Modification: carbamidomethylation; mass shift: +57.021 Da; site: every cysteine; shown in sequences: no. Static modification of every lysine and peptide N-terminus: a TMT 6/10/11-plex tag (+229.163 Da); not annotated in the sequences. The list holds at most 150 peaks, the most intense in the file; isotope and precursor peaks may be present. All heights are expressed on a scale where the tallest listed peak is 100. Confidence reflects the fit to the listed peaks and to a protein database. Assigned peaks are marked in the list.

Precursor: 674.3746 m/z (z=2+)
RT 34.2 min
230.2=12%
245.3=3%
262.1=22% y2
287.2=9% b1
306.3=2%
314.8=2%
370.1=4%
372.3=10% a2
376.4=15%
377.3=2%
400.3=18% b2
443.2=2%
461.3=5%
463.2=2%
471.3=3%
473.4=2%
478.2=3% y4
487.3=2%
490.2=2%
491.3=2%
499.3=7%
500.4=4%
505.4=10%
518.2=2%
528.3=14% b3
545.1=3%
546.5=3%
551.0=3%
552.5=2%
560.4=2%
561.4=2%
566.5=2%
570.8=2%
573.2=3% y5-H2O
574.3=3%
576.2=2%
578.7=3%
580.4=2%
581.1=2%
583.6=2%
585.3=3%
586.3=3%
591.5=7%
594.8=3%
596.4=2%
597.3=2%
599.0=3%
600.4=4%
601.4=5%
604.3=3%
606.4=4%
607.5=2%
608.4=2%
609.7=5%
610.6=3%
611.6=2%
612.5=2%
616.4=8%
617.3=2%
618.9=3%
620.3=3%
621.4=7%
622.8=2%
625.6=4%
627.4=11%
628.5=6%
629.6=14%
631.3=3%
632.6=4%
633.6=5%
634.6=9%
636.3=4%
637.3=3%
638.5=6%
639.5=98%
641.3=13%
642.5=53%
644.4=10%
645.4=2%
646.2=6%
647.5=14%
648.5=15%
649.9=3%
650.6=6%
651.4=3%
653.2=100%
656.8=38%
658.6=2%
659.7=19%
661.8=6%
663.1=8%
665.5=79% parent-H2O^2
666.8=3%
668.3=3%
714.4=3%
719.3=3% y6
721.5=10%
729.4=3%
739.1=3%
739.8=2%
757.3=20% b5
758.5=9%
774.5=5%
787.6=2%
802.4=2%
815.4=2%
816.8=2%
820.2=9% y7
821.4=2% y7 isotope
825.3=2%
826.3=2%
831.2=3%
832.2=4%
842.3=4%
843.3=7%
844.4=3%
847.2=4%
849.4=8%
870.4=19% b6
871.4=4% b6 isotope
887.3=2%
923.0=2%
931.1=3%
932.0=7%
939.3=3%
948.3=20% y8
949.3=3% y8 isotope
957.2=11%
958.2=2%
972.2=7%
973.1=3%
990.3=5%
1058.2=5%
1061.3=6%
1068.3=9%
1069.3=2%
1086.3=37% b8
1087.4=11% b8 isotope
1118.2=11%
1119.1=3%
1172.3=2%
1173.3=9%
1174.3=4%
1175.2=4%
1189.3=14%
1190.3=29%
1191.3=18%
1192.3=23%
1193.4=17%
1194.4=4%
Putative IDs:
1) GLQTQLSESR	0.99
Share of listed intensity explained: 23%; Bonds covered: 7 of 9; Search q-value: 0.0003

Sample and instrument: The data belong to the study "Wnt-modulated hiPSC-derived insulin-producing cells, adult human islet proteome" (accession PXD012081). Taxonomy: Homo sapiens. Conditions of this sample: run type: fraction series; material: hiPSC-derived pancreatic endocrine cells and adult pancreatic islets (mixed in TMT pool); extract: basic pH reversed-phase peptide fraction. Enzyme used for proteolysis: trypsin. Mass spectrometer Orbitrap Fusion, fragmentation CID. Fragment m/z values are accurate only to about 0.5.